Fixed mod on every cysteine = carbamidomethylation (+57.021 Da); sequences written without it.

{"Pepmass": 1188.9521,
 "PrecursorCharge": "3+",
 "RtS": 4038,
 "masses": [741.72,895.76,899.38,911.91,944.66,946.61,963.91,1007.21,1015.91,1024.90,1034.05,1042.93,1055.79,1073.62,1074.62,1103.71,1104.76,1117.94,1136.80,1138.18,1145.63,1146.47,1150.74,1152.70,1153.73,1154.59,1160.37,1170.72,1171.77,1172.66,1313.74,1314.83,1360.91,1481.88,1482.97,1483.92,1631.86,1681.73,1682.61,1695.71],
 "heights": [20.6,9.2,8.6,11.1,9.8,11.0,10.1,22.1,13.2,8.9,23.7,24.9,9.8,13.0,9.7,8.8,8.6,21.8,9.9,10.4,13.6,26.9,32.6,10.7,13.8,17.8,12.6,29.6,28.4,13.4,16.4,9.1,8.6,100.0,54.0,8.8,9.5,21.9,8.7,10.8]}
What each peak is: 946.61 y9, 1150.74 y11 +GF, 1313.74 y12 +Y, 1481.88 y14 +PA, 741.72 y14 2+, 899.38 b17 2+, 1007.21 b19 2+ +DT, 1042.93 b20 2+ +A, 1631.86 b31 2+, 1681.73 b32 2+ +V, 1153.73 b11-H2O, 1117.94 b22-H2O 2+, 1314.83 y12 iso1, 1482.97 y14 iso1
Possible sequences:
1. TSIETIRAALDQGITLIDTAPAYGFGQSEEIVGK, very likely
Mods: none
Chemical formula: C157H254N40O54
Monoisotopic mass: 3563.8359 Da
Precursor error: -0.4 ppm
Bond coverage: 8 of 33
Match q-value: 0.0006
Protein match: Aldo-keto reductase YhdN (yhdN, P80874)
Position in protein: 35-68
Organism: Bacillus subtilis
Stretches of unproven order: T1-I17, D18-T19, P21-A22, G24-F25, G26-I31, G33-K34

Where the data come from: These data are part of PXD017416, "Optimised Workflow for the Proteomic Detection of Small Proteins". The sample under study is from Bacillus subtilis subsp. subtilis str. 168. Sample conditions: strain: 168 trp+; material: cells (intracellular proteins); extract: Lys-C digest; method: LTQ Orbitrap Elite, CID. The data were collected using CID fragmentation. Fragment masses are of low resolution, good to about 0.5 m/z.